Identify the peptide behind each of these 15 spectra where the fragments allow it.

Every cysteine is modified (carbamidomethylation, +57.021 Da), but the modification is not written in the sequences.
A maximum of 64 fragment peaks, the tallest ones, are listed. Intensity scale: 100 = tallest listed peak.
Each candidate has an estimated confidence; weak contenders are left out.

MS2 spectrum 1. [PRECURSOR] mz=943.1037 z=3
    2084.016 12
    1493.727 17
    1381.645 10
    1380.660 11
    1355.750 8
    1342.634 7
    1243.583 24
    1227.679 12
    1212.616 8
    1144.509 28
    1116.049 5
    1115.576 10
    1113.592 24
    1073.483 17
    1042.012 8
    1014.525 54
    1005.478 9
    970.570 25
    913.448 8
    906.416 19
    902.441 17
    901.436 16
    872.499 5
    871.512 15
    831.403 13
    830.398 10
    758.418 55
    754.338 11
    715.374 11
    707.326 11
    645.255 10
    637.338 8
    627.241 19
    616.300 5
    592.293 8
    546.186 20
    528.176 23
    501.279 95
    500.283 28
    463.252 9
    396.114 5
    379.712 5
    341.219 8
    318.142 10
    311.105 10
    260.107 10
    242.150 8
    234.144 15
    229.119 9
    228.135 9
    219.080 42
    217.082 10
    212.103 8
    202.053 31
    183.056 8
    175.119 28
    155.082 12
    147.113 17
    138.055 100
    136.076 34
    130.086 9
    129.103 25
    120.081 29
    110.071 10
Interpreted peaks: y1 at 147.11; y2 at 234.14; y5 at 463.25; y6 at 592.29; y7 at 707.33; y9 at 906.42; y10 at 1005.48; y14 at 1493.73; y20++ at 1042.01; b2 at 219.08; y1-H2O at 129.10; y1-NH3 at 130.09; y11-H2O at 1115.58; b2-CH4SO at 155.08; int NIL at 341.22; imm(F) at 120.08; imm(Y) at 136.08
Candidate: AM(ox)YDTFSAFGNILSCKVAQDETGASK
Reliability: probable

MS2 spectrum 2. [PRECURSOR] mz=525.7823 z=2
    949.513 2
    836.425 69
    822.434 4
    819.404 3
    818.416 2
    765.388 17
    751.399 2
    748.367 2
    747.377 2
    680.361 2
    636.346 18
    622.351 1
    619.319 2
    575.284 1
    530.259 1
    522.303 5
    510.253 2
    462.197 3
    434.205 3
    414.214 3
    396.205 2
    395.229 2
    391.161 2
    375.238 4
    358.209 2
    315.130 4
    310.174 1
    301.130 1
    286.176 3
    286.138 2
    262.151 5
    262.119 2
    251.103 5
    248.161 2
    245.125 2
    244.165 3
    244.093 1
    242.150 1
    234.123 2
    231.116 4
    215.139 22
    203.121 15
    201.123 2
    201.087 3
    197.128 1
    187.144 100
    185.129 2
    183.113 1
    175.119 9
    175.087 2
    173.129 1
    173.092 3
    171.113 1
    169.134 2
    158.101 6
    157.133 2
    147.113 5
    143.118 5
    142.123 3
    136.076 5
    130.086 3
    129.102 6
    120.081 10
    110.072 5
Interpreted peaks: y1 at 175.12; y2 at 262.15; y3 at 375.24; y4 at 522.30; y5 at 636.35; y6 at 765.39; y7 at 836.43; y8 at 949.51; b2 at 215.14; b3 at 286.18; y2-NH3 at 245.13; y3-NH3 at 358.21; y5-NH3 at 619.32; y6-H2O at 747.38; y6-NH3 at 748.37; y7-H2O at 818.42; y7-NH3 at 819.40; b2-H2O at 197.13; a2 at 187.14; int LA-CO at 157.13; int AE-CO at 173.09; int LS-CO at 173.13; int LS-H2O at 183.11; int LA at 185.13; int AE at 201.09; int LS at 201.12; int NF-CO at 234.12; int EN at 244.09; int NF at 262.12; int AEN at 315.13; int ENF at 391.16; int AENF at 462.20; imm(F) at 120.08
Candidate: TLAENFLSR
Reliability: secure

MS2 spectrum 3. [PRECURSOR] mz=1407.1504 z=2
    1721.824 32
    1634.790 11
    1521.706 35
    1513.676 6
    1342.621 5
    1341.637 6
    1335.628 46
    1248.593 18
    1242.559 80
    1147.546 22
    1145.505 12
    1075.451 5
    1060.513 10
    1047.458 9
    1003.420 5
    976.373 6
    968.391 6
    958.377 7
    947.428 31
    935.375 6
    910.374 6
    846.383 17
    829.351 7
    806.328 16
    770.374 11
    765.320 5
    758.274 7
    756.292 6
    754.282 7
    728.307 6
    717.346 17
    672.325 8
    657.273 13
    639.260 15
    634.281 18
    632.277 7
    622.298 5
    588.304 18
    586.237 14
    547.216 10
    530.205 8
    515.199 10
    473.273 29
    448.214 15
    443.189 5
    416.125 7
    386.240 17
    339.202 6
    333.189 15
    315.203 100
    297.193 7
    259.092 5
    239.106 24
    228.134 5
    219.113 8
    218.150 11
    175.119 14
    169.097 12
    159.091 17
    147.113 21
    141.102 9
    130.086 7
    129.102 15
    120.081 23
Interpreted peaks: y1 at 147.11; y2 at 218.15; y3 at 315.20; y4 at 386.24; y5 at 473.27; y6 at 588.30; y7 at 717.35; y8 at 846.38; y9 at 947.43; y10 at 1060.51; y11 at 1147.55; y12 at 1248.59; y13 at 1335.63; y14 at 1521.71; y15 at 1634.79; y16 at 1721.82; b2 at 219.11; b7 at 765.32; y1-H2O at 129.10; y1-NH3 at 130.09; y3-H2O at 297.19; y8-NH3 at 829.35; b6-H2O at 632.28; b9-NH3 at 976.37; b10-NH3 at 1075.45; int AP-CO at 141.10; int AP at 169.10; int EE at 259.09; int DNNV at 443.19; imm(F) at 120.08; imm(W) at 159.09
Candidate: FATGSWDNNVSLWSTSLTEEDSAPAK
Reliability: secure

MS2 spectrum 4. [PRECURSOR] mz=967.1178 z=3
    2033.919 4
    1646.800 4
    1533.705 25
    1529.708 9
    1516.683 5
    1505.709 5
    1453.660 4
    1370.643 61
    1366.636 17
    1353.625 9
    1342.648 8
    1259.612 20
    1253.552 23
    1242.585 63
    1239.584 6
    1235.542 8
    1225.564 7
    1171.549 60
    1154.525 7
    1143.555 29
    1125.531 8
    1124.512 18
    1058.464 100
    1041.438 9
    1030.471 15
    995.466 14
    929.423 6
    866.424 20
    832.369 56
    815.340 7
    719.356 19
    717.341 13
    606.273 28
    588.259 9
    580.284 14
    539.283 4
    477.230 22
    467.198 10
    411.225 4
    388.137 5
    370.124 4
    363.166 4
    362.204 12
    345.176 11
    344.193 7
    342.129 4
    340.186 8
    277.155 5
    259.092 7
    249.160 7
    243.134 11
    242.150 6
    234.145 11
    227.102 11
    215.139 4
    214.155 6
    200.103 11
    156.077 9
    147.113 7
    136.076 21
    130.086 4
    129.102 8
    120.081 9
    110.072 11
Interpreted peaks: y1 at 147.11; y2 at 234.15; y3 at 362.20; y4 at 477.23; y5 at 606.27; y6 at 719.36; y7 at 866.42; y8 at 995.47; y9 at 1124.51; y10 at 1253.55; y11 at 1366.64; y12 at 1529.71; b4 at 467.20; b5 at 580.28; b6 at 717.34; b7 at 832.37; b8 at 929.42; b9 at 1058.46; b10 at 1171.55; b11 at 1242.59; b12 at 1370.64; b13 at 1533.71; b14 at 1646.80; b17 at 2033.92; y1-H2O at 129.10; y1-NH3 at 130.09; y3-H2O at 344.19; y3-NH3 at 345.18; y5-H2O at 588.26; y10-H2O at 1235.54; b7-NH3 at 815.34; b9-NH3 at 1041.44; b10-NH3 at 1154.53; b11-NH3 at 1225.56; b12-NH3 at 1353.63; b13-NH3 at 1516.68; a9 at 1030.47; a10 at 1143.56; a12 at 1342.65; a13 at 1505.71; int AQ at 200.10; int EI-CO at 215.14; int PE at 227.10; int EI at 243.13; int YL-CO at 249.16; int EE at 259.09; int YL at 277.16; int PEI at 340.19; int DPE at 342.13; int AQY at 363.17; int EEE-H2O at 370.12; int EEE at 388.14; int PEIA at 411.23; int PEIAQ at 539.28; imm(H) at 110.07; imm(F) at 120.08; imm(Y) at 136.08
Candidate: NSQHLHDPEIAQYLEEEFIEDQSK
Reliability: secure

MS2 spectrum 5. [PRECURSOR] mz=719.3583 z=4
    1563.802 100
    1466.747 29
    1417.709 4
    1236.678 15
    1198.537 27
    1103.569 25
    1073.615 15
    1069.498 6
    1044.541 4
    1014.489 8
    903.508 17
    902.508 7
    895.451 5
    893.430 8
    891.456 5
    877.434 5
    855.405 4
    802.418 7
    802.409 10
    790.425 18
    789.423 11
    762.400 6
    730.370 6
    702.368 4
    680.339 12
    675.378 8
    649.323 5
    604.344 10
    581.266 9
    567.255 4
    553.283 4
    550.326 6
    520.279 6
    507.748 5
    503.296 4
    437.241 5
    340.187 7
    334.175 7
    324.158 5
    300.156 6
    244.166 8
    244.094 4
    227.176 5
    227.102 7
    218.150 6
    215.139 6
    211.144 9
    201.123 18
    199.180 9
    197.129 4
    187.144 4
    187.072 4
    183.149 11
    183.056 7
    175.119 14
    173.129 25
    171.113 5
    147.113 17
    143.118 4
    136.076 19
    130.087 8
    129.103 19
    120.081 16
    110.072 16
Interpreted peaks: y1 at 147.11; y2 at 218.15; y5 at 520.28; y6 at 649.32; y7 at 762.40; y8 at 877.43; y9 at 1014.49; y9++ at 507.75; y13 at 1466.75; y14 at 1563.80; b2 at 201.12; b5 at 581.27; b6 at 680.34; b10 at 1069.50; b11 at 1198.54; y1-H2O at 129.10; y1-NH3 at 130.09; a2 at 173.13; int IP-CO at 183.15; int LL-CO at 199.18; int IP at 211.14; int PE at 227.10; int LL at 227.18; int DQ at 244.09; int PPE at 324.16; int EIP at 340.19; int EIPP at 437.24; int PPELL at 550.33; imm(H) at 110.07
Candidate: LSDQHVSTSNEIPPELLHDIETSNAK
Reliability: secure

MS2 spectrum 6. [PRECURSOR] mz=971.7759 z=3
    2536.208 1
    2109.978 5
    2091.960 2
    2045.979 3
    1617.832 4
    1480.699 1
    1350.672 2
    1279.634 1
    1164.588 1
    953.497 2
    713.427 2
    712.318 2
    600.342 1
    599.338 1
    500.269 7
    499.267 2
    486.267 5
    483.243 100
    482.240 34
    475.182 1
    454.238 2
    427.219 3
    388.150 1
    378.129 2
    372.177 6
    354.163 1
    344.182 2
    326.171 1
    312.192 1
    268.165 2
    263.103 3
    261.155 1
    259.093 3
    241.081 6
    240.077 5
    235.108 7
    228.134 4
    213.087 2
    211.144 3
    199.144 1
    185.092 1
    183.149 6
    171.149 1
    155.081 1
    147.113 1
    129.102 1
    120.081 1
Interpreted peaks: y1 at 147.11; y2 at 261.16; y5 at 486.27; y21 at 2109.98; y25 at 2536.21; b2 at 263.10; b3 at 378.13; b4 at 475.18; y1-H2O at 129.10; y21-CH4SO at 2045.98; y21-H2O at 2091.96; a2 at 235.11; imm(F) at 120.08
Candidate: DFDPITDPLGICHTGPSNAGNM(ox)TPGANK
Reliability: probable

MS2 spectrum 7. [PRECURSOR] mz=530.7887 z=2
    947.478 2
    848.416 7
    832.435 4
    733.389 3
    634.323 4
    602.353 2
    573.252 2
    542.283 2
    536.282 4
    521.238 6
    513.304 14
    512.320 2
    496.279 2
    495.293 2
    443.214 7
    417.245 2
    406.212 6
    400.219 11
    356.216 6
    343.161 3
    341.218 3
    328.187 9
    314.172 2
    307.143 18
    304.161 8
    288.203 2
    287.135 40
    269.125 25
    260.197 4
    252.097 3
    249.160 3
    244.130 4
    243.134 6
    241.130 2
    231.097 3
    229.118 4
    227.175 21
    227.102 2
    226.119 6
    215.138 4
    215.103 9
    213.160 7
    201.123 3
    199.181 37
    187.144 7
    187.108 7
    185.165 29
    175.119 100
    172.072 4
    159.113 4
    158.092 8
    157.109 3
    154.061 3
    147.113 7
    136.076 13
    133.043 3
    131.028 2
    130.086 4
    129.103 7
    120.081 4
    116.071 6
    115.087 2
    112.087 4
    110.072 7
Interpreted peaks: y1 at 147.11; y2 at 307.14; y3 at 406.21; y4 at 521.24; y5 at 634.32; y6 at 733.39; y7 at 848.42; y8 at 947.48; b2 at 213.16; b3 at 328.19; y1-H2O at 129.10; y1-NH3 at 130.09; a2 at 185.17; imm(C(cam)) at 133.04
Candidate: IVDVIDVCK
Reliability: probable
Competing matches: LVDVIDVCK [outside chance]
Leucine and isoleucine cannot be told apart here.

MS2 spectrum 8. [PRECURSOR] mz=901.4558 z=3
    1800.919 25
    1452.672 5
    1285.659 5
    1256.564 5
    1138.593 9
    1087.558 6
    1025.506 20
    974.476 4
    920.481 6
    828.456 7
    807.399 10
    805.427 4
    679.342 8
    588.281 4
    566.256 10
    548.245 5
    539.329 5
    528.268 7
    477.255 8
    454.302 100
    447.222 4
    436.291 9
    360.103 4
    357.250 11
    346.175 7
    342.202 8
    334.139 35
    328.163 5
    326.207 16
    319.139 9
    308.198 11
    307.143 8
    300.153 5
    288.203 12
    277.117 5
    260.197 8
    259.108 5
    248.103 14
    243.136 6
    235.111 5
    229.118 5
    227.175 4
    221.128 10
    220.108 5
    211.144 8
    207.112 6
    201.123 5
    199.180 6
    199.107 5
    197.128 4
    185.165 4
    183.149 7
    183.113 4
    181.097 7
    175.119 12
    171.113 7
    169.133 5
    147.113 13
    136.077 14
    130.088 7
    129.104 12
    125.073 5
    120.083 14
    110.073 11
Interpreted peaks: no assignments
Candidate: no peptide assigned

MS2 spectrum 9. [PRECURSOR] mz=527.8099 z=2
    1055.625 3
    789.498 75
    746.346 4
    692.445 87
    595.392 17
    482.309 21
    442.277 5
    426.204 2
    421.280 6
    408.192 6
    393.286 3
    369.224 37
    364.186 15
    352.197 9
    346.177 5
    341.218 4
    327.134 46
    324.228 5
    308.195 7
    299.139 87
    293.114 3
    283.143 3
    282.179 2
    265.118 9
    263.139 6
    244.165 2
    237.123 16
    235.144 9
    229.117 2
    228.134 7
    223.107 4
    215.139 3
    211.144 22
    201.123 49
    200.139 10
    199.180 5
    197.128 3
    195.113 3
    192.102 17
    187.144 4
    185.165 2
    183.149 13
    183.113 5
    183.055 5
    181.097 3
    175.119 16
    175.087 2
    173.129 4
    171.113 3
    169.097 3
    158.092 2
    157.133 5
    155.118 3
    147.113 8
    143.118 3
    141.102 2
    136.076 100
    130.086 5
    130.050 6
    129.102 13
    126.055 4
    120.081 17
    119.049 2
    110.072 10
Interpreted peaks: no assignments
Candidate: unassigned

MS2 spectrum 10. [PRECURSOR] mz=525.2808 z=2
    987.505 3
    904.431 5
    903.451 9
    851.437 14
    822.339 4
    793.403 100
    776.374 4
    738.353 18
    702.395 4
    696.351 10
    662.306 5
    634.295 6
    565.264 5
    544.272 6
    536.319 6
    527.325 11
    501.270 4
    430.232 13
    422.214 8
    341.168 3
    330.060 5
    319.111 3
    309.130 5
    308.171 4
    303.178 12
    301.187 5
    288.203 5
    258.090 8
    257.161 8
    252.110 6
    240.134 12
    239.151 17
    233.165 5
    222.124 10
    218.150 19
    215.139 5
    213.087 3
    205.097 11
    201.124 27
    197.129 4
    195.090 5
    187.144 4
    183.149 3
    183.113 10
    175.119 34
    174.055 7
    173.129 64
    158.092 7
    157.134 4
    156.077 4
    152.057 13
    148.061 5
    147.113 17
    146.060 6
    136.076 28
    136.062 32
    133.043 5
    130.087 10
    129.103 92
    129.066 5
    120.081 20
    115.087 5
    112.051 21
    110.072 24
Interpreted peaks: y1 at 175.12; y2 at 288.20; y4 at 536.32; y5 at 696.35; y6 at 793.40; b2 at 257.16; y1-NH3 at 158.09; y6-NH3 at 776.37; y7-H2O at 903.45; y7-NH3 at 904.43; b2-H2O at 239.15; b2-NH3 at 240.13; imm(F) at 120.08; imm(C(cam)) at 133.04
Candidate: KQPCFTLR
Reliability: probable

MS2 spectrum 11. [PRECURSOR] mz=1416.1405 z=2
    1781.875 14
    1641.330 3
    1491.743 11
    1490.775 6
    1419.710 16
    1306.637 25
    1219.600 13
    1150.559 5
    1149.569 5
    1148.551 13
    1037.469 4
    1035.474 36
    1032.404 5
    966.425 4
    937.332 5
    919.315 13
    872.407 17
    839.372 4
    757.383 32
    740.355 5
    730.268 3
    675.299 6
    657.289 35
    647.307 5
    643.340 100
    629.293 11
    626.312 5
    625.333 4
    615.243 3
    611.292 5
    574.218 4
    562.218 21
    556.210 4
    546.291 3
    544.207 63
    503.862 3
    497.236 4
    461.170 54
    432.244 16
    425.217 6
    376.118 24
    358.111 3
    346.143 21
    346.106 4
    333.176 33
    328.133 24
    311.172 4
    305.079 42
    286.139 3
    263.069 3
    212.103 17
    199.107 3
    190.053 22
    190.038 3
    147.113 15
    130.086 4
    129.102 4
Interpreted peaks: y1 at 147.11; y3 at 333.18; y4 at 432.24; y5 at 546.29; y6 at 643.34; y7 at 757.38; y8 at 872.41; y9 at 1035.47; y10 at 1148.55; y11 at 1219.60; y12 at 1306.64; y13 at 1419.71; y16 at 1781.88; b1 at 190.05; b2 at 305.08; b3 at 376.12; b5 at 574.22; b8 at 937.33; y1-H2O at 129.10; y1-NH3 at 130.09; y6-H2O at 625.33; y6-NH3 at 626.31; y7-NH3 at 740.36; b3-H2O at 358.11; b5-H2O at 556.21; b8-H2O at 919.32; b9-H2O at 1032.40; int PT at 199.11; int NP at 212.10; int M(ox)D at 263.07; int VGE at 286.14; int PNV at 311.17; int PTM(ox)-H2O at 328.13; int PTM(ox) at 346.14; int NPNV at 425.22; int PTM(ox)D at 461.17; int PNVGE at 497.24; int PTM(ox)DT at 562.22; int PTM(ox)DTI at 675.30
Candidate: (ac)-M(ox)DAPTM(ox)DTIYQAISALYDNPNVGEK
Reliability: secure

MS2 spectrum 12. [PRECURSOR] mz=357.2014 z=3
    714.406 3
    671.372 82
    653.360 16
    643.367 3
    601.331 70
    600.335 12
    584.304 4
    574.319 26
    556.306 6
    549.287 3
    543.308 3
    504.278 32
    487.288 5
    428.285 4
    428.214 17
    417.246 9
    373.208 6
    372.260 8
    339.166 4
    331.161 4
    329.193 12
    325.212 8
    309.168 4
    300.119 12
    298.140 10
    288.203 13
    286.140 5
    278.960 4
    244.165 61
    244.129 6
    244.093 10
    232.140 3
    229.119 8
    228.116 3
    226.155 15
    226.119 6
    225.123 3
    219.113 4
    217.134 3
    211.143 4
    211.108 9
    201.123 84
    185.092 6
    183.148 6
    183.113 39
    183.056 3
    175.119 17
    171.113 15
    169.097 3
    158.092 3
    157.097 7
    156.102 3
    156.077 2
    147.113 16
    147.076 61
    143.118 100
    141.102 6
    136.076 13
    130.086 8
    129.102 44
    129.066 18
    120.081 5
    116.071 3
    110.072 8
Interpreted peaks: y1 at 147.11; y2 at 244.17; y3 at 372.26; y4 at 487.29; y5 at 574.32; y6 at 671.37; b2 at 171.11; b3 at 286.14; y1-H2O at 129.10; y1-NH3 at 130.09; y2-H2O at 226.16; y5-H2O at 556.31; y6-H2O at 653.36; a2 at 143.12; int PSD at 300.12; int SDK at 331.16; int PSDK at 428.21
Candidate: GLDLPSDKPK
Reliability: secure

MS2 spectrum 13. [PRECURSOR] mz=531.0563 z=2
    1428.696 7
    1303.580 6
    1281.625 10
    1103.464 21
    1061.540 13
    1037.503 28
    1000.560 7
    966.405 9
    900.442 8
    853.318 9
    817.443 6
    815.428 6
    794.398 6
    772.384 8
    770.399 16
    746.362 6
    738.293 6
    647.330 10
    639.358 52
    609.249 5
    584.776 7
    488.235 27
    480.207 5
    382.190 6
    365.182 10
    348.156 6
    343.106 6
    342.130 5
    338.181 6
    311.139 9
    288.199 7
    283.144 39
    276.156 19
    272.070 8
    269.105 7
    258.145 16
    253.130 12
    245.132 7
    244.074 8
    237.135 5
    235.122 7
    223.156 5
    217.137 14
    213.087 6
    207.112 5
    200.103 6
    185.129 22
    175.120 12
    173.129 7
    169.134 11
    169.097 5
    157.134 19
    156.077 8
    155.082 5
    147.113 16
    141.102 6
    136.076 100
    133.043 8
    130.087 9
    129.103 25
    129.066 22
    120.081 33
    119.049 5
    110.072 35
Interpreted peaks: no assignments
Candidate: unassigned

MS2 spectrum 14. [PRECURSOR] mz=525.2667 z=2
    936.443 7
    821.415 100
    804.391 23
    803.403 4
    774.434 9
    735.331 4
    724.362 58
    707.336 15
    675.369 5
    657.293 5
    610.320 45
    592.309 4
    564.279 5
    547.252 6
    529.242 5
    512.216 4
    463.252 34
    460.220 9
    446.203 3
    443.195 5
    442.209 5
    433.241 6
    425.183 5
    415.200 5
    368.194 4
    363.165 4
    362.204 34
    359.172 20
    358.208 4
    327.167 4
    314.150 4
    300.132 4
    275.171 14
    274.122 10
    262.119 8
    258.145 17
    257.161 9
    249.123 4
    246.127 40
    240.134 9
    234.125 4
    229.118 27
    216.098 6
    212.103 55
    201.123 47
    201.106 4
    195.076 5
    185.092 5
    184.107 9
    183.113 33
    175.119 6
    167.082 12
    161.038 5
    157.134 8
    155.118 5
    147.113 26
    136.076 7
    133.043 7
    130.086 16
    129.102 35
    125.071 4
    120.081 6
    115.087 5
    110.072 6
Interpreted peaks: y1 at 147.11; y2 at 275.17; y3 at 362.20; y4 at 463.25; y5 at 610.32; y6 at 724.36; y7 at 821.42; y8 at 936.44; b2 at 229.12; y1-H2O at 129.10; y1-NH3 at 130.09; y2-H2O at 257.16; y2-NH3 at 258.15; y5-H2O at 592.31; y6-NH3 at 707.34; y7-H2O at 803.40; y7-NH3 at 804.39; a2 at 201.12; int PN-CO at 184.11; int PN at 212.10; int SQ at 216.10; int NF-CO at 234.13; int FT at 249.12; int NF at 262.12; int PNF at 359.17; int NFT at 363.17; int PNFT at 460.22; int PNFTS at 547.25; imm(F) at 120.08
Candidate: IDPNFTSQK
Reliability: secure

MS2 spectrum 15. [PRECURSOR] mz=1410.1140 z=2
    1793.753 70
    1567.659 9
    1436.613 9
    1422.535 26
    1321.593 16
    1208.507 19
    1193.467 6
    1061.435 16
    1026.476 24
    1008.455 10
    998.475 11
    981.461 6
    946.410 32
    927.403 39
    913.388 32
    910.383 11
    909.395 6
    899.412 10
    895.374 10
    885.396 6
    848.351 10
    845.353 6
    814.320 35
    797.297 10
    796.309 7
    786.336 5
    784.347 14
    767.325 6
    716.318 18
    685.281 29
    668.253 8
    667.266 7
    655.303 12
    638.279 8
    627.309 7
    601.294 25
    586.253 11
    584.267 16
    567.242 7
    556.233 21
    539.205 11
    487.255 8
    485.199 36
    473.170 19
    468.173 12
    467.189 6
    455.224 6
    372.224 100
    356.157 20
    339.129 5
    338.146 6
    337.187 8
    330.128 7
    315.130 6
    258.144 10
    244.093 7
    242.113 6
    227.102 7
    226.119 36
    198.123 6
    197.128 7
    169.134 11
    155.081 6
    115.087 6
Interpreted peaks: y3 at 372.22; y4 at 487.26; y5 at 601.29; y6 at 716.32; y8 at 946.41; y9 at 1061.44; y10 at 1208.51; y11 at 1321.59; y12 at 1436.61; y13 at 1567.66; y15 at 1793.75; b2 at 197.13; b5 at 455.22; b6 at 584.27; b7 at 655.30; b8 at 784.35; b9 at 913.39; b10 at 1026.48; y2-NH3 at 258.14; b6-NH3 at 567.24; b7-NH3 at 638.28; b8-NH3 at 767.33; b9-H2O at 895.37; b10-H2O at 1008.46; a2 at 169.13; a7 at 627.31; a9 at 885.40; a10 at 998.48; int PG at 155.08; int PQ-CO at 198.12; int PQ at 226.12; int PE at 227.10; int PGS at 242.11; int NE at 244.09; int NEA at 315.13; int EAE at 330.13; int PGSN at 356.16; int PEMD at 473.17; int PGSNE at 485.20; int PGSNEA at 556.23; int PEMDI at 586.25
Candidate: VPGSNEAEELPEMDIFDTEDNDPQK
Reliability: secure

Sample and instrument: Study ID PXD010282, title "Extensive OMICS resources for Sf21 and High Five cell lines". The study covers Spodoptera frugiperda and Trichoplusia ni. Proteolytic enzyme: trypsin. The software merged each recognised isotope cluster into one peak at charge 1.